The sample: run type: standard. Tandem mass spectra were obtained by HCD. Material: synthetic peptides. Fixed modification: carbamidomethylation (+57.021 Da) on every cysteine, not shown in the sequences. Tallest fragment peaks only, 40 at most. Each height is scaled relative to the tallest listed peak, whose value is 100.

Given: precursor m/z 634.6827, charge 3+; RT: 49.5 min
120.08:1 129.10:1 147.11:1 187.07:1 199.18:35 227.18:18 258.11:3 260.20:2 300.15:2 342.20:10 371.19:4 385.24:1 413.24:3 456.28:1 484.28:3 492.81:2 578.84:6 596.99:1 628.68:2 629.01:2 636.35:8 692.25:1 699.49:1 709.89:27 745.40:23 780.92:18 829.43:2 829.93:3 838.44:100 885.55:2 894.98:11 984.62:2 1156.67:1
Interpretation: LLDAAFDGDVGEIRAVLK 0.99
Formula: C85H140N22O27
Precursor mass error: +0.2 ppm
Neutral mass: 1901.026 Da
Stretches of unproven order: G8-D9, G11-E12, I13-V16
Peak labels:
120.08 1 imm. F
129.10 1 y1-H2O+
147.11 1 y1+
187.07 1 DA internal
199.18 35 a2+
227.18 18 b2+
258.11 3 DAA internal
260.20 2 y2+
300.15 2 LDA internal
342.20 10 b3+
371.19 4 LDAA internal
385.24 1 a4+
413.24 3 b4+
456.28 1 a5+
484.28 3 b5+
492.81 2 y9++
578.84 6 y11++
596.99 1 y17+++
628.68 2 prec-H2O+++
629.01 2 prec-H2O+++ M+1
636.35 8 y12++
692.25 1 ?
699.49 1 y6+
709.89 27 y13++
745.40 23 y14++
780.92 18 y15++
829.43 2 y16-H2O++
829.93 3 y16-NH3++
838.44 100 y16++
885.55 2 y8+
894.98 11 y17++
984.62 2 y9+
1156.67 1 y11+